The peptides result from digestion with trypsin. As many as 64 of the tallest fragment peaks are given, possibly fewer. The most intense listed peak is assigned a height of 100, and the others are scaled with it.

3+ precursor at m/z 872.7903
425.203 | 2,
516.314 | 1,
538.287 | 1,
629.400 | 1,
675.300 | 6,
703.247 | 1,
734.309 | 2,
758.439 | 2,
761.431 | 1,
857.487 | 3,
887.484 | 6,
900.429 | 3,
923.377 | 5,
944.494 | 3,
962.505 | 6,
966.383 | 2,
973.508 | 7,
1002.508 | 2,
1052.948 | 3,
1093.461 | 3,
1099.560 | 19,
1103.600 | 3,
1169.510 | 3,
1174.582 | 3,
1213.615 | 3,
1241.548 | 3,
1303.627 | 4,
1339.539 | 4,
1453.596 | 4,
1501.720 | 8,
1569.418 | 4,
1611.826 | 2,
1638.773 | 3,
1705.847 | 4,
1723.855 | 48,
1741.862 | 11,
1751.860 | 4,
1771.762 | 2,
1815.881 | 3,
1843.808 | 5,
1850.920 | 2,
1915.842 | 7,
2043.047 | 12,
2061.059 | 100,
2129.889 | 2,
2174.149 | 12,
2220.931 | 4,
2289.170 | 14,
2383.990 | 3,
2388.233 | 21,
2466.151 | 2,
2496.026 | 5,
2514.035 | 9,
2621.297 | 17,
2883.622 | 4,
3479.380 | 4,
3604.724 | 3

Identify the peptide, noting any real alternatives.
EVVDIPLVLHGGSSNPDEEIAQAVK - 0.99

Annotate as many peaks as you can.
425.203 b4-H2O | 516.314 y5 | 538.287 b5-H2O | 629.400 y6 | 758.439 y7 | 887.484 y8 | 973.508 y19-H2O 2+ | 1002.508 y9 | 1099.560 y10 | 1213.615 y11 | 1501.720 y15 | 1638.773 y16 | 1751.860 y17 | 1850.920 y18 | 2043.047 y20-H2O | 2061.059 y20 | 2174.149 y21 | 2289.170 y22 | 2388.233 y23

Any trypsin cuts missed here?
No, none.

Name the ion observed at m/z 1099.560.
m/z 1099.560, ion y10, the last 10 residues (PDEEIAQAVK), charge 1+.

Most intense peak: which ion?
m/z 2061.059 = y20; the last 20 residues (PLVLHGGSSNPDEEIAQAVK), charge 1+.